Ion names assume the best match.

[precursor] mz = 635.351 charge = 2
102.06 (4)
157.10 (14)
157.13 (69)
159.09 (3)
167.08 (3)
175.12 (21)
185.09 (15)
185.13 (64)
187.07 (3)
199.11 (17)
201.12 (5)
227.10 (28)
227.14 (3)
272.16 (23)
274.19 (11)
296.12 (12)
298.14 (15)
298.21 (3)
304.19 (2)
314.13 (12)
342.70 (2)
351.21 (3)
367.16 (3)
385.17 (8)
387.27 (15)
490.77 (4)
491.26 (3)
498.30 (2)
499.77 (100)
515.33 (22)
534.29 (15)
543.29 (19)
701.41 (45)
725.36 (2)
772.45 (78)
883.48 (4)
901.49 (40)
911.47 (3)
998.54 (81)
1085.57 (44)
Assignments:
175.12 y1 +R
274.19 y2 +V
387.27 y3 +L
515.33 y4 +Q
701.41 y5 +W
351.21 y5^2
772.45 y6 +A
901.49 y7 +E
998.54 y8 +P
499.77 y8^2
1085.57 y9 +S
543.29 y9^2
185.13 b2 +AL
272.16 b3 +S
498.30 y4-NH3
342.70 y5-NH3^2
883.48 y7-H2O
490.77 y8-H2O^2
491.26 y8-NH3^2
534.29 y9-H2O^2
157.13 a2
157.10 int. SP-CO
167.08 int. SP-H2O
185.09 int. SP
199.11 int. PE-CO
201.12 int. LS
227.10 int. PE
296.12 int. SPE-H2O
298.14 int. PEA
314.13 int. SPE
385.17 int. SPEA
725.36 int. PEAWQL
102.06 Imm-E
159.09 Imm-W
Call: ALSPEAWQLVR
Confidence in the match: very high
Chemical formula: C58H92N16O16
Theoretical neutral mass: 1268.6877 Da
Bond coverage: 9 of 10
Protein match: Sll0529 protein (sll0529, Q55517)
Residues: 336-346
Protein's organism: Synechocystis sp.
Measured neutral mass: 1268.687 Da
Residues the ladder does not order: A1-L2

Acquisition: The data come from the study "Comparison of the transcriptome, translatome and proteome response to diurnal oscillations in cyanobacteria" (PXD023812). The sample under study is from Synechocystis sp. PCC 6803 substr. GT-I. The sample: strain: PCC 6803 substrain GT-I; material: cells; medium: BG-11; setting: turbidostat photobioreactor, artificial day-night light regime, 7% CO2. enzyme=trypsin. Run on Q Exactive HF, fragmented with HCD.